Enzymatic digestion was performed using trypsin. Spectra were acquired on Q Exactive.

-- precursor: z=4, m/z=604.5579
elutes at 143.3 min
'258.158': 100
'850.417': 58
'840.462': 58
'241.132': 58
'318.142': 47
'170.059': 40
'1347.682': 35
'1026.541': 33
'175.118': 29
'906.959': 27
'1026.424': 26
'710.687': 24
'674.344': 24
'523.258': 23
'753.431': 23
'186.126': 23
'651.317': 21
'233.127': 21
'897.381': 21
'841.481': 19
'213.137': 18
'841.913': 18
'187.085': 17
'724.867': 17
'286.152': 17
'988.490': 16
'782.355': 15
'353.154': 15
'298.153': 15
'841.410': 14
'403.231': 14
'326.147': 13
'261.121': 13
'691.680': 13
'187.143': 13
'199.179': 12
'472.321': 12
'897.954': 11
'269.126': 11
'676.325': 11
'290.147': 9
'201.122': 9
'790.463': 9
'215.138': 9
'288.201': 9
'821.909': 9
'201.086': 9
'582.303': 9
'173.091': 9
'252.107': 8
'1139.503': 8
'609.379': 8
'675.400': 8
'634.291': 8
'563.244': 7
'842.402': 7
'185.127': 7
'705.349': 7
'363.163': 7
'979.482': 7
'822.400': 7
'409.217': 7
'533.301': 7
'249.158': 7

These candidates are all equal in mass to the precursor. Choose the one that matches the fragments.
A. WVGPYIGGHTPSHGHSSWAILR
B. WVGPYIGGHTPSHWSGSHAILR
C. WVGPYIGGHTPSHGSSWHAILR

B
b and y ions matched in the spectrum: 15 for A, 18 for B and 16 for C.

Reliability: 99%
Marked peaks: y1 at 175.12; y2 at 288.20; y4 at 472.32; y5 at 609.38; y7 at 753.43; y8 at 840.46; y9 at 1026.54; y10^2 at 582.30; y12 at 1347.68; y12^2 at 674.34; y13^2 at 724.87; y15^2 at 821.91; y16^2 at 850.42; y17^2 at 906.96; y18^2 at 988.49; y19^3 at 691.68; y20^3 at 710.69; b2 at 286.15; y16-H2O^2 at 841.41; y17-H2O^2 at 897.95; y18-H2O^2 at 979.48; a2 at 258.16; int AI at 185.13; int PY-CO at 233.13; int GGH at 252.11; int PY at 261.12; int GPY at 318.14; int GGHT at 353.15; int SHAI at 409.22; y16-H2O^2+i at 841.91